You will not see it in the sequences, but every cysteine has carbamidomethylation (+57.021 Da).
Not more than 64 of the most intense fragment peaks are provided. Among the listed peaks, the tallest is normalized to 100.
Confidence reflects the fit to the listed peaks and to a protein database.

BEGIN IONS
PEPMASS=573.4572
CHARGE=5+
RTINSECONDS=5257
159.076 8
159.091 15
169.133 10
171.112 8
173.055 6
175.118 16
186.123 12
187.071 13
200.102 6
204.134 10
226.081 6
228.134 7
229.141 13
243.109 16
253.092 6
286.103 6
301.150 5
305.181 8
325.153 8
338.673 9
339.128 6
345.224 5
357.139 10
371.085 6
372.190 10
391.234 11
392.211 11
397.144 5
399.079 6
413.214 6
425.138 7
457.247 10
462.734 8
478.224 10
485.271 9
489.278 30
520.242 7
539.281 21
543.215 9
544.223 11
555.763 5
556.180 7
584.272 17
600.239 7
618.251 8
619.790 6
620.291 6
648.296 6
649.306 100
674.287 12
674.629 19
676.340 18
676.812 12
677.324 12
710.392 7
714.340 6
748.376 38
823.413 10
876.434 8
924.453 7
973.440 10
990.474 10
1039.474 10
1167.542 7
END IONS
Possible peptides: {"GKDALDGGEGDDHMLGGAGADTFHFSTGK": "secure, 99%"}
Elemental formula: C120H179N35O45S; Mass error: -0.7 ppm; Share of listed intensity explained: 36%; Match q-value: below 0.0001; From protein: PaxA, putative (SPO0227, Q5LX13); Location: 360-388; Species: Ruegeria pomeroyi; Observed mass: 2862.250 Da; Order taken from the database: G1-K2, D6-G8, G10-L15, G28-K29
Interpreted peaks: 204.134 (y2) | 305.181 (y3) | 392.211 (y4) | 539.281 (y5) | 676.340 (y6) | 338.673 (y6(2+)) | 823.413 (y7) | 924.453 (y8) | 462.734 (y8(2+)) | 1039.474 (y9) | 520.242 (y9(2+)) | 555.763 (y10(2+)) | 1167.542 (y11) | 584.272 (y11(2+)) | 619.790 (y12(2+)) | 648.296 (y13(2+)) | 676.812 (y14(2+)) | 674.287 (y20(3+)) | 186.123 (b2) | 301.150 (b3) | 372.190 (b4) | 485.271 (b5) | 714.340 (b8) | 200.102 (internal AGA) | 228.134 (internal LGG) | 243.109 (internal GGAG) | 425.138 (internal GDDH) | 620.291 (y12(2+) M+1)
Likely co-fragmented peptide: ESSAWGINQVCGSGLR (3+, m/z 574.27): 175.118 (y1) | 345.224 (y3) | 489.278 (y5) | 618.251 (b6) | 649.306 (y6) | 748.376 (y7) | 876.434 (y8) | 973.440 (b9) | 990.474 (y9)

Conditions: The study covers Alteromonas macleodii and Ruegeria pomeroyi DSS-3. Proteolytic enzyme: trypsin. The instrument used was Orbitrap Fusion.